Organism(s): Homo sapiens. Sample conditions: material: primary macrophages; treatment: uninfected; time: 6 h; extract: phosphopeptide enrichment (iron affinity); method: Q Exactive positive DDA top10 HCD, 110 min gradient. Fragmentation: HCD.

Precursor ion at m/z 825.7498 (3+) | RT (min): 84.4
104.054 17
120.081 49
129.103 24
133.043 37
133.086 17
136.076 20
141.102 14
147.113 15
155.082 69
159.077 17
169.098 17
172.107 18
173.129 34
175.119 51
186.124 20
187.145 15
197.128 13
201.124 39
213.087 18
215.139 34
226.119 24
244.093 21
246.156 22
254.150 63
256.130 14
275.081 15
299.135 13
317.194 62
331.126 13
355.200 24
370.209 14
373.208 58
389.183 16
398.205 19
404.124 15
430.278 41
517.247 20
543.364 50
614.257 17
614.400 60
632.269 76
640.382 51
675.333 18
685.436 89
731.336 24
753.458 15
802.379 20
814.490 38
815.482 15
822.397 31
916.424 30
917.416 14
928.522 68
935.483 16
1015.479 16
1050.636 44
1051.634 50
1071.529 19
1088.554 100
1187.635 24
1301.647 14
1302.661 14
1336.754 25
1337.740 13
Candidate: ASLTPGFSGADVANVC[Carbamidomethyl]NEAALIAAR
Assignment confidence: very high
Molecular formula: C105H171N31O36S
Calculated monoisotopic mass: 2474.2224 Da
Precursor mass error: +2.1 ppm
Intensity explained: 57%
Protein match: Mitochondrial inner membrane m-AAA protease component AFG3L2 (AFG3L2, Q9Y4W6)
Location: 510-534
Neutral mass: 2474.228 Da
Residues the ladder does not order: A1-S2, L3-T4, P5-V15, N17-E18
Interpreted peaks:
imm(F): 120.081
imm(C(cam)): 133.043
int. PG: 155.082
b2: 159.077
int. SL-CO: 173.129
y1: 175.119
int. LT-CO: 187.145
int. LT-H2O: 197.128
int. SL: 201.124
int. LT: 215.139
int. NE: 244.093
y2: 246.156
b3-H2O: 254.150
int. TPG: 256.130
int. C[Carbamidomethyl]N: 275.081
y3: 317.194
int. SGAD: 331.126
b4-H2O: 355.200
b4: 373.208
int. PGFS: 389.183
int. C[Carbamidomethyl]NE: 404.124
y4: 430.278
y5: 543.364
y6: 614.400
y7: 685.436
y9: 928.522
y10-NH3: 1071.529
y10: 1088.554